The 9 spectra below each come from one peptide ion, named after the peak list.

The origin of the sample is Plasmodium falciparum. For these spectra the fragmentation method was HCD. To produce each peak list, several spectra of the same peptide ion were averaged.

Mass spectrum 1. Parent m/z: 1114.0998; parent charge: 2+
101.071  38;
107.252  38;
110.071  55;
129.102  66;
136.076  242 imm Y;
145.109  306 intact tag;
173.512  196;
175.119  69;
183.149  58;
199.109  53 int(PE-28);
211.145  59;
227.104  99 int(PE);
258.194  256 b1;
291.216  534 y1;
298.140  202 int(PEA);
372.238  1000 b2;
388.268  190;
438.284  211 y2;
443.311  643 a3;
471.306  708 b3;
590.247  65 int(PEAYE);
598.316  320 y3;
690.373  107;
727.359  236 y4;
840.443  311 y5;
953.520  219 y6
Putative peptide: (itraq4)-INVPEAYETLLLEC(cam)FK(itraq4), probability 99%

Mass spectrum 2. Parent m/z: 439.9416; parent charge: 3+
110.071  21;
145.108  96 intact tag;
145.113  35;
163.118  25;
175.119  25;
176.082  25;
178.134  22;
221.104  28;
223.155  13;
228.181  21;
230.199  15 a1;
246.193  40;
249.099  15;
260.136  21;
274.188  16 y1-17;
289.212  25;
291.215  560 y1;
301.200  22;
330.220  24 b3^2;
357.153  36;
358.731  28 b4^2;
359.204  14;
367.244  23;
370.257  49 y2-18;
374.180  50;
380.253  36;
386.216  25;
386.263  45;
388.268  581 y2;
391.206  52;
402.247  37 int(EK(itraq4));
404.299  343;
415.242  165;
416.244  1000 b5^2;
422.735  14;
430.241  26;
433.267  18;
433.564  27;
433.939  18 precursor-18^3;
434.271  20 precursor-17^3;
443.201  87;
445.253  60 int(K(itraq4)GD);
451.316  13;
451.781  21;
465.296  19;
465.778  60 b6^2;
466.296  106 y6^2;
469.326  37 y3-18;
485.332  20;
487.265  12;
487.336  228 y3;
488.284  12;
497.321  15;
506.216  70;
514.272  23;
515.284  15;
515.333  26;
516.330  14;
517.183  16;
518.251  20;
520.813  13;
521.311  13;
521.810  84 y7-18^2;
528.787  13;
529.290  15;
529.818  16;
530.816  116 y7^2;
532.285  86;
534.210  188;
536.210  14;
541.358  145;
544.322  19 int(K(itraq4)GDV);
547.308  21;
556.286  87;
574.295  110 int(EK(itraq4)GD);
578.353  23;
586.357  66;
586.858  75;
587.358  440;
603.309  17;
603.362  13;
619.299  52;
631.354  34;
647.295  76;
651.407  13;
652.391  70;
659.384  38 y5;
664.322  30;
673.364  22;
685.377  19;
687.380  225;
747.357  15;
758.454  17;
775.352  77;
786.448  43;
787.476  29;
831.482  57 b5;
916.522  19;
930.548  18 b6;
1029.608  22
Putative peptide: (itraq4)-IEK(itraq4)GDVPK(itraq4), probability 99%

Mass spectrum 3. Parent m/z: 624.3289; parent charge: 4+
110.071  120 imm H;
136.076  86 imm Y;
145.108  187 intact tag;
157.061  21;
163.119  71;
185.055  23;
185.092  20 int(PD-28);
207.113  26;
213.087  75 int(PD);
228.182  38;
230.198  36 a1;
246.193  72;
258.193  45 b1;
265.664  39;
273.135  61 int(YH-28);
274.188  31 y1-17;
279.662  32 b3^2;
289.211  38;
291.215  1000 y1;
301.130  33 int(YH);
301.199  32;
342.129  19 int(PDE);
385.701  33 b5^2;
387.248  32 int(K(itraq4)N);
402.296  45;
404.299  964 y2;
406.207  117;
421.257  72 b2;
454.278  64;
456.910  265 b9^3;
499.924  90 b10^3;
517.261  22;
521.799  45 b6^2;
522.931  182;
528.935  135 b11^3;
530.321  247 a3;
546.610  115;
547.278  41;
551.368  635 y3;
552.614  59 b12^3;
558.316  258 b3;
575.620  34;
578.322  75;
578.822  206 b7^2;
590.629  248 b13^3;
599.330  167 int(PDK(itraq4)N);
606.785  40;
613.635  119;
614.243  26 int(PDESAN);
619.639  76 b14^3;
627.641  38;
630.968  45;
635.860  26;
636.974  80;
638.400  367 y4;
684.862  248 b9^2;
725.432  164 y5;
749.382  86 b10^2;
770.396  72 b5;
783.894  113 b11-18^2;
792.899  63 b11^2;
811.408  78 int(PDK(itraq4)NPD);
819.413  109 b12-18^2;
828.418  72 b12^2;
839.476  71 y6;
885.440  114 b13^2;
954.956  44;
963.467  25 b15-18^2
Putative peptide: (itraq4)-IYHPDK(itraq4)NPDESANSSFIK(itraq4), probability 99%

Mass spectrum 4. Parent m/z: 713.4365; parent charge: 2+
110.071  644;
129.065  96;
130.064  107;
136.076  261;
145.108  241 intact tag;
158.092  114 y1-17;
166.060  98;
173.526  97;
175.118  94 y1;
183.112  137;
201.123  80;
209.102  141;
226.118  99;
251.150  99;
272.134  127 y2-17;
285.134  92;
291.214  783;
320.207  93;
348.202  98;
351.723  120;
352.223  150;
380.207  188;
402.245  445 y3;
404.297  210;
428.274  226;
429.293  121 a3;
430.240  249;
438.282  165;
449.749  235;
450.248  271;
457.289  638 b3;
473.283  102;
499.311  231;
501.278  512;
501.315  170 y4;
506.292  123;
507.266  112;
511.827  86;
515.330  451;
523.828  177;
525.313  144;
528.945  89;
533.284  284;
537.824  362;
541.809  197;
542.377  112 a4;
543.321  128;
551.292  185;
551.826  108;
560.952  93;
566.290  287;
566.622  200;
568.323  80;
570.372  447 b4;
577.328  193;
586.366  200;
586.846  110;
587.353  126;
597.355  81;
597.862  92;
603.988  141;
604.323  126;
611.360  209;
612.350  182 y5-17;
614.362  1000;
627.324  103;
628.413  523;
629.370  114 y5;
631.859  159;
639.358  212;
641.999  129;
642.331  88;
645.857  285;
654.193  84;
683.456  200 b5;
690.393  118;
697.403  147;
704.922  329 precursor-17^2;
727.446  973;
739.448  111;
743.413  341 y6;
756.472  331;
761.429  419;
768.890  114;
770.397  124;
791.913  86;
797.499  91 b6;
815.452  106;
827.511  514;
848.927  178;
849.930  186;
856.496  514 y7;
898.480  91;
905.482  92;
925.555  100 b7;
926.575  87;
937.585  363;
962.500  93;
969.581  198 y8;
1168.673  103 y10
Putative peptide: (itraq4)-LAQLLNQVLNR, probability 99%

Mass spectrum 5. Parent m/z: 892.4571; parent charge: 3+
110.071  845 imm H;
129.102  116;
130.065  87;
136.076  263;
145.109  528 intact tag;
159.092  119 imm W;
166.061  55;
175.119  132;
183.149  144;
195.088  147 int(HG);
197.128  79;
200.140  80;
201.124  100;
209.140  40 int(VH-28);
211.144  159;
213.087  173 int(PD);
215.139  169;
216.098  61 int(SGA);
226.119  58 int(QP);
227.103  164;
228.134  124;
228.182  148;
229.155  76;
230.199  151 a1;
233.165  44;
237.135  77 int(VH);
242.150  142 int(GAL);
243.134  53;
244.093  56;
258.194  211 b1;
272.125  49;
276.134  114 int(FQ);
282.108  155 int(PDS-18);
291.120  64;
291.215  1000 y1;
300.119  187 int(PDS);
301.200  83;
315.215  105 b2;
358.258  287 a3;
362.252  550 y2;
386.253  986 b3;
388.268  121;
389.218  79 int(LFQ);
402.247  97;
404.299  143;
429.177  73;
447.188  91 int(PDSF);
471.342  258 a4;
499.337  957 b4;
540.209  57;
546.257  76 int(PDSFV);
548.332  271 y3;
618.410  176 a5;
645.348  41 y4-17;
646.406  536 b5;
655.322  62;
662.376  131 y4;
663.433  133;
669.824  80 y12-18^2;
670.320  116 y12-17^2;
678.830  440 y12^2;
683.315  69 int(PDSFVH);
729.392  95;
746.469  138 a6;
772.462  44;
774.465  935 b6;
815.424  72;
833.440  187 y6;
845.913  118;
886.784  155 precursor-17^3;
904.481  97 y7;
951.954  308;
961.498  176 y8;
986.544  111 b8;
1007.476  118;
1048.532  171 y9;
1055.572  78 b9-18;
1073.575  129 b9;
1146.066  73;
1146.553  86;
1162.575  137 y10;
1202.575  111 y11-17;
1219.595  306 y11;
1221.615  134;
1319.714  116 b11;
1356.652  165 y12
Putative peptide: (itraq4)-LGALFQPDSFVHGNSGAGNNWAK(itraq4), probability 99%

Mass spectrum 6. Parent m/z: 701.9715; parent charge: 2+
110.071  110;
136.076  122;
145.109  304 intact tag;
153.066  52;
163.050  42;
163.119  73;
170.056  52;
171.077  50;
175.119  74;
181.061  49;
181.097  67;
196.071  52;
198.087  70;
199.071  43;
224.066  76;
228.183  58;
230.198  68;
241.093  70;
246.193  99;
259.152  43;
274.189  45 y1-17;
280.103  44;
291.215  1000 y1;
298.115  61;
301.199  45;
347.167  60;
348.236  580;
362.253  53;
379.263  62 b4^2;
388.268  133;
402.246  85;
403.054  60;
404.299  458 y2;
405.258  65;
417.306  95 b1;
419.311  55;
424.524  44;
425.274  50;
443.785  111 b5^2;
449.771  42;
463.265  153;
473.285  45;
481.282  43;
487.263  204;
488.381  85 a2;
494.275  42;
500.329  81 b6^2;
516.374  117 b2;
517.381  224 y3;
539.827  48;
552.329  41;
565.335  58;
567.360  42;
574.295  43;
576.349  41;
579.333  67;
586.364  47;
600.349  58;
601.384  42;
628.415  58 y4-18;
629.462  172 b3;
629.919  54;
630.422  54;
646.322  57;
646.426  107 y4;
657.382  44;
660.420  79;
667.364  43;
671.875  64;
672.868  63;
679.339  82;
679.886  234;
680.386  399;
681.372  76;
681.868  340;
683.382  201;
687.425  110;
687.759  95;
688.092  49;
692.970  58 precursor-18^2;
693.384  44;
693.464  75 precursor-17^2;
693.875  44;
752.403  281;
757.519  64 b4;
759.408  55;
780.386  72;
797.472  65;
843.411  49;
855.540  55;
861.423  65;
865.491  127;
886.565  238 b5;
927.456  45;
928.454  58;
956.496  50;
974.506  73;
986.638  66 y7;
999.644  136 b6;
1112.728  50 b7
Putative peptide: (itraq4)-K(itraq4)VLQEIIK(itraq4), probability 99%

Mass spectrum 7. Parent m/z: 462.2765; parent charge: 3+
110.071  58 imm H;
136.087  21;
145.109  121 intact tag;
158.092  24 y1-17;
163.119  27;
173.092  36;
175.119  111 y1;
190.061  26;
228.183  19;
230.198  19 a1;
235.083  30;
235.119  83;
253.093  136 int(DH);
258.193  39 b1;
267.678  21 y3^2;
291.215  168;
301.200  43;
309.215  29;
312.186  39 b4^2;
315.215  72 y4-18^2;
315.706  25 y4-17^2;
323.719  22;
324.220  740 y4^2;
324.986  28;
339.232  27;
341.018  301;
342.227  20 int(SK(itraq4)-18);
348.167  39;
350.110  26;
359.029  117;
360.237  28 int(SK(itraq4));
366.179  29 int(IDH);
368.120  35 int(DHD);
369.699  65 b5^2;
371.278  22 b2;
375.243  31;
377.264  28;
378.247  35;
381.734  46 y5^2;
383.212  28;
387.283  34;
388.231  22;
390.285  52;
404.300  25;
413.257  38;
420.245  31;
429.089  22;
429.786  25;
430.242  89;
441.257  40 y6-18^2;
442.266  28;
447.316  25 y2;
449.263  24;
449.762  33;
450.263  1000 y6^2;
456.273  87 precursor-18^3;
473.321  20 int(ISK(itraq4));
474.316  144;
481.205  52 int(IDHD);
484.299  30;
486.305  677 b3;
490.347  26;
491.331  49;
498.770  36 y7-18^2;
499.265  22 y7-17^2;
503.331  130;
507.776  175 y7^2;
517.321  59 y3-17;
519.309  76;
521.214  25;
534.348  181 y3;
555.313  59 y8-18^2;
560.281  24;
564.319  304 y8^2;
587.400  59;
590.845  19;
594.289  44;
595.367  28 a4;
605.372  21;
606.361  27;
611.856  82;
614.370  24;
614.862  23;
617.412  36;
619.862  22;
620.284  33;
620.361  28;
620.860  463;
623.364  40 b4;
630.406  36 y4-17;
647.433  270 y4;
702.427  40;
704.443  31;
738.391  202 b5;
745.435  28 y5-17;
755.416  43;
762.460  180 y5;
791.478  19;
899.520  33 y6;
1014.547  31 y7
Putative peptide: (itraq4)-IIDHDISK(itraq4)R, probability 99%

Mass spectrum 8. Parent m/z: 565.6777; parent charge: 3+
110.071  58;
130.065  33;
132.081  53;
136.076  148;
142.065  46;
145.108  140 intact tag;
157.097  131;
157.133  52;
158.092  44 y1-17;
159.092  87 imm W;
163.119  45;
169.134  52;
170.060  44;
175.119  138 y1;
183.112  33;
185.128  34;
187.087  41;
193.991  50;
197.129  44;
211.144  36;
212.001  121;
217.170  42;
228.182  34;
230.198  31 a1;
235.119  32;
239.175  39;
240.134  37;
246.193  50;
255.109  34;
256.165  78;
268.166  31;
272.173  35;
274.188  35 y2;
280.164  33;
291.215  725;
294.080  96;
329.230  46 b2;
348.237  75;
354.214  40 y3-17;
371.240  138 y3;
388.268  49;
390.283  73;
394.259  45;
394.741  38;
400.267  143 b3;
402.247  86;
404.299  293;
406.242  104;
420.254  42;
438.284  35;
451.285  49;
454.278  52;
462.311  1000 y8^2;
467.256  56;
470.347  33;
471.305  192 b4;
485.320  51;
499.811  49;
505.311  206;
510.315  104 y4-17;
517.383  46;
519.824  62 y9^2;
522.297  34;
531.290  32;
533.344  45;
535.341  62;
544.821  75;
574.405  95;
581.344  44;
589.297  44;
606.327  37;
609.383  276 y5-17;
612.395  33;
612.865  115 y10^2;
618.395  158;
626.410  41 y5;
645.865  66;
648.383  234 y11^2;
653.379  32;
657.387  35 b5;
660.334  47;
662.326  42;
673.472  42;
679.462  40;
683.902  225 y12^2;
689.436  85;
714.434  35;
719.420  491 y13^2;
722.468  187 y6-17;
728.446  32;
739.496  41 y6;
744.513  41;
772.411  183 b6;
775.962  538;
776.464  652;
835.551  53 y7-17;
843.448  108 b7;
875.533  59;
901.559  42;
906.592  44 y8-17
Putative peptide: (itraq4)-LAAAWDALIVRPVR, probability 99%

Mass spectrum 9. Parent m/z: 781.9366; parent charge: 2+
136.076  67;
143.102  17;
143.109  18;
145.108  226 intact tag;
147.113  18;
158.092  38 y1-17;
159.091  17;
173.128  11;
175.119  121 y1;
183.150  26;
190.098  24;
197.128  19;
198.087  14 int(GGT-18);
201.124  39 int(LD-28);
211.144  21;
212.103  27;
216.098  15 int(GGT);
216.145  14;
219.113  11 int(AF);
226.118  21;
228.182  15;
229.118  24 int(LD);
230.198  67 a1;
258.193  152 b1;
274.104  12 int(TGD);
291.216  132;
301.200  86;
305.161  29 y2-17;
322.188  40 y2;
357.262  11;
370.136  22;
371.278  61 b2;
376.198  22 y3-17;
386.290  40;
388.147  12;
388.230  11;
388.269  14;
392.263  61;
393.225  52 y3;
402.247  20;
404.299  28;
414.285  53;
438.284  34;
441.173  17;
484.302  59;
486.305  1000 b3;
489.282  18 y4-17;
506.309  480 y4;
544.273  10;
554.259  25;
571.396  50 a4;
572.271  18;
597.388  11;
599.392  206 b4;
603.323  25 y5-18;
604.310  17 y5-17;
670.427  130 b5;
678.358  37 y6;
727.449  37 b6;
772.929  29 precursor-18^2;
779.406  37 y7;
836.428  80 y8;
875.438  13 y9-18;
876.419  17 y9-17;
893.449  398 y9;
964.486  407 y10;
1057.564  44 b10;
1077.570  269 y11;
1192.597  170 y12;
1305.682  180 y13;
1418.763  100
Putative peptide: (itraq4)-ILDLAGGTGDIAFR, probability 99%